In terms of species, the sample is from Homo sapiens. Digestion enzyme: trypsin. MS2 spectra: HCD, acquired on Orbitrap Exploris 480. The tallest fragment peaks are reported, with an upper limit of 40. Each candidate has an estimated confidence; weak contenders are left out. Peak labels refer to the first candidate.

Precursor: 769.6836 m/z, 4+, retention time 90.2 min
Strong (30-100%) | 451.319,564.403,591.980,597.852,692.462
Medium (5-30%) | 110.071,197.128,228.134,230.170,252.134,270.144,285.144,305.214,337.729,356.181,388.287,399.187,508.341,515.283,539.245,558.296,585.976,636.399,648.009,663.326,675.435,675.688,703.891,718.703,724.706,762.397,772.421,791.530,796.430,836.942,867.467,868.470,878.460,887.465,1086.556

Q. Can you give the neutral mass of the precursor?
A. 3074.705 Da, from (m/z − 1.00728) × 4.

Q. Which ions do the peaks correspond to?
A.
  451.319 y1
  564.403 y2
  597.852 b5++
  591.980 b10+++
  692.462 y3
  703.891 b7++
  887.465 b10++
  724.706 b14+++
  791.530 y4
  836.942 b9++
  558.296 b9+++
  675.435 y3-NH3
  663.326 b3
  648.009 b12+++
  772.421 b8++
  1086.556 b14++
  399.187 internal-ETPA
  762.397 b4
  110.071 imm H
  305.214 intact tag
  878.460 b10-H2O++
  515.283 b8+++
  252.134 internal-TPA-H2O
  228.134 internal-VQ
  270.144 internal-TPA

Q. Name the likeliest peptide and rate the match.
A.
* [TMTpro]-ENDVK[TMTpro]PDHETPATEIVQLK[TMTpro] [high]

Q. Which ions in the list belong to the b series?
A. b3, b4, b5, b7, b8, b9, b10, b12 and b14.

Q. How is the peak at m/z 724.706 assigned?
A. For m/z 724.706, the assignment is b14+++: the first 14 residues (ENDVKPDHETPATE), charge 3+.

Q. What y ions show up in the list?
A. y1, y2, y3 and y4.

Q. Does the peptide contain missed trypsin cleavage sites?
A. No missed cleavages.